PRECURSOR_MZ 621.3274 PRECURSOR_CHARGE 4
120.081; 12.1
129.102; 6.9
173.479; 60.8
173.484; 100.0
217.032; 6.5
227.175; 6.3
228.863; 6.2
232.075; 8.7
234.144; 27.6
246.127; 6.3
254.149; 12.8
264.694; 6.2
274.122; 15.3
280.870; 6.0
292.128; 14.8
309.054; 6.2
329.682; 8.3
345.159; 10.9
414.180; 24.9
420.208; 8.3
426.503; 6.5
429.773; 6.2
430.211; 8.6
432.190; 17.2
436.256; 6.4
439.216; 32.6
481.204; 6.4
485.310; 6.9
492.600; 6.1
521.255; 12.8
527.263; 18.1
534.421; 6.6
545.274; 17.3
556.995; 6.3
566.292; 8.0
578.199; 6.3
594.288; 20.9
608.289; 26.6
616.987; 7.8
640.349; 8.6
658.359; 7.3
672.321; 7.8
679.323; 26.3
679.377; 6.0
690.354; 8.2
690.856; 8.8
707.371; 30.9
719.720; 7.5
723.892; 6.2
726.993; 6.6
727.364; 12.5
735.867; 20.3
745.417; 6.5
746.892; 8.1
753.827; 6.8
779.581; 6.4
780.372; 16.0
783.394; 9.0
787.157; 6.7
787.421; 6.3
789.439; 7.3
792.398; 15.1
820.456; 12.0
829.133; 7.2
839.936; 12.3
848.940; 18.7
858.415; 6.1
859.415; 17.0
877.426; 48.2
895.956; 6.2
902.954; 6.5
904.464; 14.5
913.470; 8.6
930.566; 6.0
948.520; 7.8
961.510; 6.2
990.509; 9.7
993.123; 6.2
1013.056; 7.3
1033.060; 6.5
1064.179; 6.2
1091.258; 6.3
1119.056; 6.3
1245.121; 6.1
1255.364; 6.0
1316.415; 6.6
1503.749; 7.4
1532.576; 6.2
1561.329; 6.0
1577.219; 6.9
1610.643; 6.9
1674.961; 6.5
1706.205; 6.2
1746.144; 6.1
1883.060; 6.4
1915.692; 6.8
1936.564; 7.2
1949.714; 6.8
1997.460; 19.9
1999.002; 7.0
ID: IC(cam)ASILQLLDDHLIPTASTGESK
Match confidence: 0.99
Next best: -
Modifications: carbamidomethylation on C2
Monoisotopic mass: 2481.2785 Da
Mass error: +0.8 ppm
Explained intensity: 42%
Bond coverage: 16 of 22
Taxon: Chlamydomonas reinhardtii
Order taken from the database: I1-C2, L9-H12, G20-E21, S22-K23
Ions assigned: y9+ 877.43 | y9++ 439.22 | y2+ 234.14 | y6+ 608.29 | y7+ 679.32 | b4-H2O+ 414.18 | y16++ 848.94 | b5-H2O+ 527.26 | b5+ 545.27 | b4+ 432.19 | y9-H2O+ 859.42 | y8+ 780.37 | b2+ 274.12 | y15++ 792.40 | y17-NH3++ 904.46 | y5+ 521.26 | y16-H2O++ 839.94 | b3+ 345.16 | y10+ 990.51 | y15-H2O++ 783.39 | b12++ M+1 690.86 | int C(cam)A 232.08 | y9-H2O++ 430.21 | b6-H2O+ 640.35 | y4+ 420.21 | b12++ 690.35 | b13++ 746.89 | y16+++ 566.29 | b6+ 658.36 | y1-H2O+ 129.10 | int LDDH 481.20 | int IL 227.18 | a2+ 246.13

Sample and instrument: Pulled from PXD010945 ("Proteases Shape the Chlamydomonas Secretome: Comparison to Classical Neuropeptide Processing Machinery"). The sample is from Chlamydomonas reinhardtii. Experimental condition: material: soluble secretome of mating gametes; extract: SDS-PAGE gel slice, tryptic digest. Digestion of the proteins employed trypsin. Note that the data were acquired on Orbitrap Fusion with HCD fragmentation.